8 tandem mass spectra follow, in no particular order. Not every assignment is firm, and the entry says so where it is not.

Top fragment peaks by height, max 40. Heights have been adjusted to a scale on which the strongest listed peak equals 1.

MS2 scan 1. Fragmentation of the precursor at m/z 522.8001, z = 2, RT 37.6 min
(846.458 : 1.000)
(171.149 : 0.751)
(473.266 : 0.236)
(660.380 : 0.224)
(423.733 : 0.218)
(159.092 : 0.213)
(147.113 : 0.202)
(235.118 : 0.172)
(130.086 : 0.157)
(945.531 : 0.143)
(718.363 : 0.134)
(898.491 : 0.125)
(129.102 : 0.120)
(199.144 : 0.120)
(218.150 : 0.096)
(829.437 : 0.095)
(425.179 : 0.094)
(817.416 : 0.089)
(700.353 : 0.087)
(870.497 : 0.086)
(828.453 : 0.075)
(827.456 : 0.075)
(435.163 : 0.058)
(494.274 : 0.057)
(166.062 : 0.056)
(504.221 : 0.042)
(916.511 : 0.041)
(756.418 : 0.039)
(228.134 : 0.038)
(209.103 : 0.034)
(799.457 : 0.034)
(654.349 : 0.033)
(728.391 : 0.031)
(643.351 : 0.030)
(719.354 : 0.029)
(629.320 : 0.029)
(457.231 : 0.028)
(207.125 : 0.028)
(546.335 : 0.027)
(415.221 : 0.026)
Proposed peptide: VVWNRTAAK
Certainty: 99%
Alternative assignments: none found
Assigned peaks: {"y1-H2O": 129.10, "y1-NH3": 130.09, "y1": 147.11, "immonium W": 159.09, "a2": 171.15, "b2": 199.14, "y2": 218.15, "y7-NH3²⁺": 415.22, "y7²⁺": 423.73, "int WNR": 457.23, "y8²⁺": 473.27, "y5": 546.34, "y6-NH3": 643.35, "y6": 660.38, "b6": 756.42, "a7": 799.46, "b7": 827.46, "y7-H2O": 828.45, "y7-NH3": 829.44, "y7": 846.46, "a8": 870.50, "b8": 898.49, "y8": 945.53}

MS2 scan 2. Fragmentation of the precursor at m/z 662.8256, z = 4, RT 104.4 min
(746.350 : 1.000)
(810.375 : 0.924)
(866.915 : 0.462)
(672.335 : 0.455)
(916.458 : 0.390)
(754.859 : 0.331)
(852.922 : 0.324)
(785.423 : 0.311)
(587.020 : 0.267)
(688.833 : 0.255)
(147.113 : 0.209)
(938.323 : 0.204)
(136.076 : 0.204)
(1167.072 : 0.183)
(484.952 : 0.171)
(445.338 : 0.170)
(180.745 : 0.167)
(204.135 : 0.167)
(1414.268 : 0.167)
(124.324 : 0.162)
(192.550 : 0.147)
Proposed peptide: not identified

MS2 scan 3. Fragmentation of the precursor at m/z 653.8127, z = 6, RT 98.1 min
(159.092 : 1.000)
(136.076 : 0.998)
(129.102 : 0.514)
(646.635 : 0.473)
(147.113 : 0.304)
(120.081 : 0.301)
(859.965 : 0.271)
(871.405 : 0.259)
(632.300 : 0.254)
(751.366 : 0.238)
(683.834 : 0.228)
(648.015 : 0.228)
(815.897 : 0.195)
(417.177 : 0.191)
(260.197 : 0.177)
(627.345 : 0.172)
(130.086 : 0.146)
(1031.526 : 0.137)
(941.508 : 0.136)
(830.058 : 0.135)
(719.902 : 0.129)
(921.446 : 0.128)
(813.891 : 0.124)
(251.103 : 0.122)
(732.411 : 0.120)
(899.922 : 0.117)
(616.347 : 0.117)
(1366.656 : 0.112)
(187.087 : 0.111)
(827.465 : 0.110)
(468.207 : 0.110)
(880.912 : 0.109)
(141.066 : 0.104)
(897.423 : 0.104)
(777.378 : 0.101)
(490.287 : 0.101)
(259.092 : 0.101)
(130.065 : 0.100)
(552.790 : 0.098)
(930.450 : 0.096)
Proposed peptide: EELEDNVTDQTHHIVVPSYSAWFDYNSIHTIEK via the M+1 peak
Certainty: 90%
Alternative assignments: none found
Assigned peaks: {"immonium F": 120.08, "y1-H2O": 129.10, "y1-NH3": 130.09, "immonium Y": 136.08, "y1": 147.11, "immonium W": 159.09, "int SY": 251.10, "b2": 259.09, "y4": 490.29, "y9²⁺": 552.79, "y5": 627.35, "y11²⁺": 683.83, "y7": 827.47, "b15²⁺": 880.91, "b16-H2O²⁺": 921.45, "b16²⁺": 930.45, "y8": 941.51, "y11": 1366.66}

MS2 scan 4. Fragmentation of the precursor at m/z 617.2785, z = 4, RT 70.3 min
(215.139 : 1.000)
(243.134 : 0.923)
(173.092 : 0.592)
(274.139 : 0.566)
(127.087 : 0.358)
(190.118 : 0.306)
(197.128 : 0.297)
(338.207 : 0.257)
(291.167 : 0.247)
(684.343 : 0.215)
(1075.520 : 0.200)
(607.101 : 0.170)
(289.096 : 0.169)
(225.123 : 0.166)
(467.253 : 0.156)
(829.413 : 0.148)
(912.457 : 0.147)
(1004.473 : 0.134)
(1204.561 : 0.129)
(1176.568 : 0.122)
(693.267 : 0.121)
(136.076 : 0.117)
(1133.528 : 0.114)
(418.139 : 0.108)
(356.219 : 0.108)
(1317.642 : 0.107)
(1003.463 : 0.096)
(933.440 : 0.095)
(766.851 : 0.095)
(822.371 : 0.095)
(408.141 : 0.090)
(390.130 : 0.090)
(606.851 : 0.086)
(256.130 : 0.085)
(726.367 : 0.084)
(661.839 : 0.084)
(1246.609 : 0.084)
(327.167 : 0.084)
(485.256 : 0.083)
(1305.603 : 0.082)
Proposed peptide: [Carbamidomethyl]-AC[Carbamidomethyl]EFAGIQC[Carbamidomethyl]QIQFGDHREDK
Certainty: 40%
Alternative assignments: other (60%)
Assigned peaks: {"b2": 289.10, "b3": 418.14, "y5": 684.34, "b6": 693.27, "y12²⁺": 766.85, "y13-NH3²⁺": 822.37, "y8": 1003.46}

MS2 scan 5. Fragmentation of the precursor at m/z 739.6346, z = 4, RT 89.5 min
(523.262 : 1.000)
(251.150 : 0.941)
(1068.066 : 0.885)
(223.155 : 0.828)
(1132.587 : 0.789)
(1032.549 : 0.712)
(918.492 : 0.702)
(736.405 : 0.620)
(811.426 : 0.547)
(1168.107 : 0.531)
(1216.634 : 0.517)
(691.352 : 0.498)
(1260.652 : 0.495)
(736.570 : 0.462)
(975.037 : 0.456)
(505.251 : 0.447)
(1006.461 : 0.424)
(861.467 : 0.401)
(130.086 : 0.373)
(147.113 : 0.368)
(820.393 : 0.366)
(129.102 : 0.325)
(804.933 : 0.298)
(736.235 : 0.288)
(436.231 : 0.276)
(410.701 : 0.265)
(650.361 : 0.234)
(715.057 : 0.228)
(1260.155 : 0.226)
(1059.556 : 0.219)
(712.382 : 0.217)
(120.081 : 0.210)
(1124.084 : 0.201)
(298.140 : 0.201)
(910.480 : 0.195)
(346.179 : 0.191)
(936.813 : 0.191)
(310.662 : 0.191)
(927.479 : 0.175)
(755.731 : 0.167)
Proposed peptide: HLGQSPAEADLNLLETARRC[Carbamidomethyl]ELYGIK via the M+1 peak
Certainty: 90%
Alternative assignments: none found
Assigned peaks: {"y1-H2O": 129.10, "y1-NH3": 130.09, "y1": 147.11, "a2": 223.16, "b2": 251.15, "int PAE": 298.14, "b6²⁺": 310.66, "b7²⁺": 346.18, "b8²⁺": 410.70, "b4": 436.23, "b5-H2O": 505.25, "b5": 523.26, "y16³⁺": 650.36, "b7": 691.35, "y18³⁺": 712.38, "y13²⁺": 804.93, "y21³⁺": 811.43, "b8": 820.39, "y14²⁺": 861.47, "y15²⁺": 918.49, "b25³⁺": 936.81, "y16²⁺": 975.04, "b10": 1006.46, "y17²⁺": 1032.55, "y18-NH3²⁺": 1059.56, "y18²⁺": 1068.07, "y19-NH3²⁺": 1124.08, "y19²⁺": 1132.59, "y20²⁺": 1168.11, "y21²⁺": 1216.63, "y22²⁺": 1260.16, "y22²⁺ iso1": 1260.65}

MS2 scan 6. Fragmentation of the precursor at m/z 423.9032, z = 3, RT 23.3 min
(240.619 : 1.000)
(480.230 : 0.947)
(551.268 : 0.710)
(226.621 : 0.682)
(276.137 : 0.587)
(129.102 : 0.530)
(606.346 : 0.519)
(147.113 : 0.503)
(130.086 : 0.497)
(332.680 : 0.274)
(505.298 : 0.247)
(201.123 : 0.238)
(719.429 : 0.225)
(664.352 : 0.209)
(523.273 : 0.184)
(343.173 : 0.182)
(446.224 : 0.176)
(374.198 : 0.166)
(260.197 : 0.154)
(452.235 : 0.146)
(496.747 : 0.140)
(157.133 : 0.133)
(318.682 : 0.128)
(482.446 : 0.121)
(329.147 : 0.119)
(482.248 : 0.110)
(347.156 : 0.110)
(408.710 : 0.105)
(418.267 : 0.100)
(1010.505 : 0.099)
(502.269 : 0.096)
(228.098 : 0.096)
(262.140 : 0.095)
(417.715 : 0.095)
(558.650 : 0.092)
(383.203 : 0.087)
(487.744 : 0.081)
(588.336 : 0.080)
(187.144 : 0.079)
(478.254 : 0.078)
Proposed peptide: [Carbamidomethyl]-REHALTSGTIK
Certainty: 70%
Alternative assignments: other (30%)
Assigned peaks: {"y1-H2O": 129.10, "y1-NH3": 130.09, "y1": 147.11, "y4-NH3²⁺": 201.12, "b3²⁺": 240.62, "y2": 260.20, "b4²⁺": 276.14, "b5²⁺": 332.68, "b2": 343.17, "int TSGT": 347.16, "b6-H2O²⁺": 374.20, "b6²⁺": 383.20, "b7-H2O²⁺": 417.72, "y4": 418.27, "b8-H2O²⁺": 446.22, "a3": 452.24, "b3": 480.23, "b9-H2O²⁺": 496.75, "y5": 505.30, "a4": 523.27, "b4": 551.27, "y6-H2O": 588.34, "y6": 606.35, "b5": 664.35, "y7": 719.43, "b9": 1010.51}

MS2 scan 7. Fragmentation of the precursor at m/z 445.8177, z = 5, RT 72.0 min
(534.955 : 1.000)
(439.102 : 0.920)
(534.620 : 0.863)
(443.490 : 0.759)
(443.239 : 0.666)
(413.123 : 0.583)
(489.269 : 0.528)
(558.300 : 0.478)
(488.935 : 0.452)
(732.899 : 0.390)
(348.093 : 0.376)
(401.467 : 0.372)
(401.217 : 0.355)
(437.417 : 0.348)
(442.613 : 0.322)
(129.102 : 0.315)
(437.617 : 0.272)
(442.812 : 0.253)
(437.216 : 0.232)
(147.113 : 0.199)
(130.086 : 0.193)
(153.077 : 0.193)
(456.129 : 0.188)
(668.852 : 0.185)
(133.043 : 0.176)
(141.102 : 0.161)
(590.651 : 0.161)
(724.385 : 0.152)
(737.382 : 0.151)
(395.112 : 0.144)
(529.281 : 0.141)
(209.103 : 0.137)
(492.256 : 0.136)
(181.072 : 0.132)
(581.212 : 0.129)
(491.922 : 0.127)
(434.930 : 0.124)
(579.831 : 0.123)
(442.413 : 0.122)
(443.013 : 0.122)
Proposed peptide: [Carbamyl]-HC[Carbamidomethyl]DPAHFGQRWRTLLC[Carbamidomethyl]K
Certainty: 30%
Alternative assignments: other (70%)
Assigned peaks: {"y1-H2O": 129.10, "y1-NH3": 130.09, "immonium C(cam)": 133.04, "y1": 147.11, "a1": 153.08, "b1": 181.07, "parent-NH3⁵⁺": 442.41, "b3": 456.13, "y11³⁺": 488.94, "y11³⁺ iso1": 489.27, "y12³⁺": 534.62, "y12³⁺ iso1": 534.96, "y13³⁺": 558.30, "y14³⁺": 590.65, "y11-NH3²⁺": 724.39, "y11²⁺": 732.90}

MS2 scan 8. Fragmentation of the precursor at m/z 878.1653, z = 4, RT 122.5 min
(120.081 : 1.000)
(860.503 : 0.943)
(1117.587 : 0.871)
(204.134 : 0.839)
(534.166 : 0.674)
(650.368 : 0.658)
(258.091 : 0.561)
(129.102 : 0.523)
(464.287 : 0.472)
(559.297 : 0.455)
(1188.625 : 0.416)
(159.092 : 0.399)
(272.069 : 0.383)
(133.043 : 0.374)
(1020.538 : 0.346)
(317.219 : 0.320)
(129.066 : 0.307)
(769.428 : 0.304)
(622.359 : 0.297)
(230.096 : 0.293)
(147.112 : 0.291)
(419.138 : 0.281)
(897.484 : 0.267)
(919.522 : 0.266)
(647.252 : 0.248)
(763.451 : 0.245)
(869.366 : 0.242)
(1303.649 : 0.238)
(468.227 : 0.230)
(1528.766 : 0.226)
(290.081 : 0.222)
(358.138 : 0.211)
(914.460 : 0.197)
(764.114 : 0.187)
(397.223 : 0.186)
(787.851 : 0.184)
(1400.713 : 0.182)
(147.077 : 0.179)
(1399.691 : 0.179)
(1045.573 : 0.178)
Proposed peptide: EC[Carbamidomethyl]FDLLGPKPELFQEC[Carbamidomethyl]NQDAPC[Carbamidomethyl]PIWFIGK via the M+1 peak
Certainty: 85%
Alternative assignments: other (15%)
Assigned peaks: {"immonium F": 120.08, "y1-H2O": 129.10, "immonium C(cam)": 133.04, "y1": 147.11, "immonium W": 159.09, "y2": 204.13, "int PC[Carbamidomethyl]-CO": 230.10, "int PC[Carbamidomethyl]": 258.09, "b2-H2O": 272.07, "b2": 290.08, "y3": 317.22, "int NQD": 358.14, "int PIW": 397.22, "b3-H2O": 419.14, "y4": 464.29, "int PC[Carbamidomethyl]PI": 468.23, "b4-H2O": 534.17, "y9²⁺": 559.30, "b5-H2O": 647.25, "y5": 650.37, "y6": 763.45, "y7": 860.50, "y8": 1020.54, "y9": 1117.59, "y10": 1188.63, "y11": 1303.65, "b12": 1399.69}

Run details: Origin (species): Trichoplusia ni. Conditions of this sample: strain: High Five cells; material: purified recombinant human UBR4/KCMF1/CALM1 complex with copurified insect proteins; extract: HisTrap affinity and size-exclusion purification. The digesting enzyme was trypsin. Fragmentation was carried out by HCD, with Orbitrap Exploris 480 as the instrument.